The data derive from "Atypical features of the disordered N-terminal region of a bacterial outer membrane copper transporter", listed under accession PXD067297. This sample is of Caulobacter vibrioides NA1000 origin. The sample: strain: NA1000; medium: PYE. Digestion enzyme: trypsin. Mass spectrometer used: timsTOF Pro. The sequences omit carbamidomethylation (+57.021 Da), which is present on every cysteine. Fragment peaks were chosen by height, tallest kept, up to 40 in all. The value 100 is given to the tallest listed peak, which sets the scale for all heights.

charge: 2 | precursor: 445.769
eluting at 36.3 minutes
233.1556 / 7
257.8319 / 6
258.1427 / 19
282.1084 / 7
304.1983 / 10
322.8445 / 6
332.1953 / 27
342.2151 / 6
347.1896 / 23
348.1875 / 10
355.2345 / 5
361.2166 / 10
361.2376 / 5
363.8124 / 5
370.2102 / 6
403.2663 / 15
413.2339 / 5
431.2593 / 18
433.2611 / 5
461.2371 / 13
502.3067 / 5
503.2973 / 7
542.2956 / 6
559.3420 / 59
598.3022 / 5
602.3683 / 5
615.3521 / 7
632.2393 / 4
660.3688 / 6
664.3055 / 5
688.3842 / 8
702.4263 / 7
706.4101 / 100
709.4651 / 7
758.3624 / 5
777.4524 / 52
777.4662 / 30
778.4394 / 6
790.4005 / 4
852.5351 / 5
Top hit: LAFLVAEK
Match probability: 0.98
Monoisotopic mass: 889.5273 Da
Share of listed intensity explained: 54%
Cleavages seen: 4 of 7
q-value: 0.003
Protein's organism: Caulobacter vibrioides
Specificity: one end was not made by the enzyme
Order taken from the database: L4-V5, A6-K8
Explained peaks: 258.1427 y2-H2O+, 304.1983 a3+, 332.1953 b3+, 347.1896 y3+, 559.3420 y5+, 706.4101 y6+, 777.4524 y7+